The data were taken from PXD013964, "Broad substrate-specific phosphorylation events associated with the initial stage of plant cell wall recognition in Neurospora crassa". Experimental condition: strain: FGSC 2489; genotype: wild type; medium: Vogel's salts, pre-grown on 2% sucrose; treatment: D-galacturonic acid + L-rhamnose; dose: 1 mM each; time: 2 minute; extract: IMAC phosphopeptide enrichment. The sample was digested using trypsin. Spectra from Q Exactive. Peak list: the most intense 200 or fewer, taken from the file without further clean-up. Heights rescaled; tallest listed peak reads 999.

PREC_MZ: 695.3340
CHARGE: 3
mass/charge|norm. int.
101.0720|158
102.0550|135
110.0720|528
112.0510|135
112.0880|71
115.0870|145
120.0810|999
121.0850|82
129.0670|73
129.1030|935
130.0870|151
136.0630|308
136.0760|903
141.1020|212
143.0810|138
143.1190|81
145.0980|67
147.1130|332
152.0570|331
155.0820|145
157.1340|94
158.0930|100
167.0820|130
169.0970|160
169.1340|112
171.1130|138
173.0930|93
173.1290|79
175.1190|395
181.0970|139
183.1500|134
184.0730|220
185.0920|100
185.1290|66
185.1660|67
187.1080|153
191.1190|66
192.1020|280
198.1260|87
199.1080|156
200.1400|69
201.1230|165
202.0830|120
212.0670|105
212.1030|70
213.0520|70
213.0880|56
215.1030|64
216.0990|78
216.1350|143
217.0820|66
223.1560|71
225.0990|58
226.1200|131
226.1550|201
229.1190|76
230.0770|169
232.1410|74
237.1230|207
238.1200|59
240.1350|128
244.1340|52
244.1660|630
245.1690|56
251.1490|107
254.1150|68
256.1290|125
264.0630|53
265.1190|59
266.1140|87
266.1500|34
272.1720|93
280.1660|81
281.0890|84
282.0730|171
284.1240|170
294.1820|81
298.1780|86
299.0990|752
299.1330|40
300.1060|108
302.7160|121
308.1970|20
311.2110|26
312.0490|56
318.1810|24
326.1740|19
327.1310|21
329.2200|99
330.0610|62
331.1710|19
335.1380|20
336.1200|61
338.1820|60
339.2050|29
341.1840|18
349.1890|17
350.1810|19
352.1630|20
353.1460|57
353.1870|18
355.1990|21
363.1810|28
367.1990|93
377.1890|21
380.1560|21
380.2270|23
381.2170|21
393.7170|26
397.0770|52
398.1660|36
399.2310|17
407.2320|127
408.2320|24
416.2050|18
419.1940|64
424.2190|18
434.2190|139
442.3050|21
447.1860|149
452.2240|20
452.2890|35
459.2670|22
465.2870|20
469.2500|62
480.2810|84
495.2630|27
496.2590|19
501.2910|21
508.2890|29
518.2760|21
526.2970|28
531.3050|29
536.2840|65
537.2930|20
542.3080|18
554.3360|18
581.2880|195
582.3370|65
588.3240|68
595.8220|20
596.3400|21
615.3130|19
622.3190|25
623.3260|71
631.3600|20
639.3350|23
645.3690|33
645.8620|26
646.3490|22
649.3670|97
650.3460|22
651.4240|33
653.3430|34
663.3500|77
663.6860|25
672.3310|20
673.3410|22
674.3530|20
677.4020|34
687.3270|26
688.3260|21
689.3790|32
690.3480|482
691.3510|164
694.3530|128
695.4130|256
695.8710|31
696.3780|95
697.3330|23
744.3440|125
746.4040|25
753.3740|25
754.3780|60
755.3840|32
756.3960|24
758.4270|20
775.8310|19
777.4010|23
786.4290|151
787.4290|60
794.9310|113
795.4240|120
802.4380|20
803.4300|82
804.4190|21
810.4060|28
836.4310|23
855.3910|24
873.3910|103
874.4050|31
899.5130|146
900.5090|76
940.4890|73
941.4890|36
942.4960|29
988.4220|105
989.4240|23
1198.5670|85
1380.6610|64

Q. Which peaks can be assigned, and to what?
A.
- y1, 147.1130
- y2, 244.1660
- y3, 407.2320
- y6, 690.3480
- y7, 803.4300
- y8, 940.4890
- y10^2, 595.8220
- y11^2, 639.3350
- y13^2, 746.4040
- y14^2, 794.9310
- b2, 230.0770
- b3, 397.0770
- y1-18, 129.1030
- y1-17, 130.0870
- y2-18, 226.1550
- y6-18, 672.3310
- b2-18, 212.0670
- b2-17, 213.0520
- b3-98, 299.0990
- b4-98, 398.1660
- a2, 202.0830
- int PGE-18, 266.1140
- int VPT-18, 280.1660
- int PGE, 284.1240
- int VPT, 298.1780
- int ISH, 338.1820
- int PGEY, 447.1860
- int HLHI, 501.2910
- int PTISH, 536.2840
- int PTISHL, 649.3670
- E immonium, 102.0550
- H immonium, 110.0720
- Y immonium, 136.0760
- y2 13C, 245.1690
- y3 13C, 408.2320
- y6 13C, 691.3510
- y8 13C, 941.4890
- y8 13C2, 942.4960

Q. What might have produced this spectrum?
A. NDS(ph)VPTISHLHIPGEYPK (0.95)

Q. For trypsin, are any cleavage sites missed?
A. No.

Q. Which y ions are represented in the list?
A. y1, y2, y3, y6, y7, y8, y10, y11, y13 and y14.